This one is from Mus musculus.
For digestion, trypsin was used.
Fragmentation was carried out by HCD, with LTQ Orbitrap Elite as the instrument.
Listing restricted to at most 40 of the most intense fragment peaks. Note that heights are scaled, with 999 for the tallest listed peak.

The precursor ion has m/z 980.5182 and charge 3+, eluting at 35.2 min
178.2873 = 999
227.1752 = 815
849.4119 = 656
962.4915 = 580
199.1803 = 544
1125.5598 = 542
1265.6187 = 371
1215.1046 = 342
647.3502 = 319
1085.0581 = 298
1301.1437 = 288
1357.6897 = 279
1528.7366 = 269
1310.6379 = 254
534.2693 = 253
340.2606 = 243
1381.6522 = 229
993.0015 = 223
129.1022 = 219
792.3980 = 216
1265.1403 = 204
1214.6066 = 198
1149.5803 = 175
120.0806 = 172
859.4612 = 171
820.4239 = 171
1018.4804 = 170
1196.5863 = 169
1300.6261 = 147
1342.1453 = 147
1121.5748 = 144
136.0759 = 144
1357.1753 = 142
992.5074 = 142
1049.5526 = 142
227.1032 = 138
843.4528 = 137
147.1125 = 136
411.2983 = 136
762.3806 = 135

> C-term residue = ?
K = lysine.

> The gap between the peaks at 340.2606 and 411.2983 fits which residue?
They sit 71.0377 apart, and that matches alanine (A) (residue mass 71.0371).

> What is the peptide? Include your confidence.
  LLLATMEALNGGKVFANAYLSDLGGC(+57.02)IK - 99%

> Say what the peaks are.
ion	m/z
immonium F	120.0806
y1-H2O	129.1022
immonium Y	136.0759
y1	147.1125
a2	199.1803
b2	227.1752
b3	340.2606
b4	411.2983
y5	534.2693
y6	647.3502
y7	762.3806
b8	843.4528
y8	849.4119
y9	962.4915
y19^2	992.5074
y19^2 M+1	993.0015
y10	1125.5598
y11	1196.5863
y23^2	1214.6066
y23^2 M+1	1215.1046
y24^2	1265.1403
y25^2	1300.6261
y12	1310.6379
y26^2	1357.1753
y13	1381.6522
y14	1528.7366